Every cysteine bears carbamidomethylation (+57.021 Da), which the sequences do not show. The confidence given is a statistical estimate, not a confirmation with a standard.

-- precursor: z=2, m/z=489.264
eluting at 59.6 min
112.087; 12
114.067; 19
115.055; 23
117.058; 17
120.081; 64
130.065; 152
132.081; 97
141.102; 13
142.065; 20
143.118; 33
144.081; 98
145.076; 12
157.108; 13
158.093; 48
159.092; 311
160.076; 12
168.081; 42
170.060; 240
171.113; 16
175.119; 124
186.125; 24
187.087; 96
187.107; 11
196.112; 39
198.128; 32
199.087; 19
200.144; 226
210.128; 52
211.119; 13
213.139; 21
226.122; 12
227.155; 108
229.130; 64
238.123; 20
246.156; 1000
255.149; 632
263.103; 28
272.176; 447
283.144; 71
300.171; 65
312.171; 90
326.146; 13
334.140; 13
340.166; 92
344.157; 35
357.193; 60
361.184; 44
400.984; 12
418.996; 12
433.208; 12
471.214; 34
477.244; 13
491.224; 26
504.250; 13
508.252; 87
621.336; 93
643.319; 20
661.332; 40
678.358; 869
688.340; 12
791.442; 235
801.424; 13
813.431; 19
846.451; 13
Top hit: WLGLFDAR
ID confidence: 99%
Formula: C47H68N12O11 | Theoretical neutral mass: 976.5131 Da | Share of listed intensity explained: 60% | Organism: Homo sapiens | Stretches of unproven order: none
Fragment assignments:
112.087; 12 immonium R-NH3
114.067; 19 none
115.055; 23 none
117.058; 17 none
120.081; 64 immonium F
130.065; 152 none
132.081; 97 none
141.102; 13 none
142.065; 20 none
143.118; 33 int. LG-CO
144.081; 98 none
145.076; 12 none
157.108; 13 y1-H2O
158.093; 48 y1-NH3
159.092; 311 immonium W
160.076; 12 none
168.081; 42 none
170.060; 240 none
171.113; 16 int. LG
175.119; 124 y1
186.125; 24 none
187.087; 96 none
187.107; 11 none
196.112; 39 none
198.128; 32 none
199.087; 19 none
200.144; 226 none
210.128; 52 none
211.119; 13 none
213.139; 21 none
226.122; 12 none
227.155; 108 none
229.130; 64 y2-NH3
238.123; 20 none
246.156; 1000 y2
255.149; 632 none
263.103; 28 int. FD
272.176; 447 a2
283.144; 71 none
300.171; 65 b2
312.171; 90 none
326.146; 13 none
334.140; 13 int. FDA
340.166; 92 none
344.157; 35 y3-NH3
357.193; 60 b3
361.184; 44 y3
400.984; 12 none
418.996; 12 none
433.208; 12 int. GLFD
471.214; 34 none
477.244; 13 none
491.224; 26 y4-NH3
504.250; 13 none
508.252; 87 y4
621.336; 93 y5
643.319; 20 none
661.332; 40 y6-NH3
678.358; 869 y6
688.340; 12 none
791.442; 235 y7
801.424; 13 none
813.431; 19 none
846.451; 13 none

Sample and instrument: Taxon: Homo sapiens. Method used for fragmentation: HCD.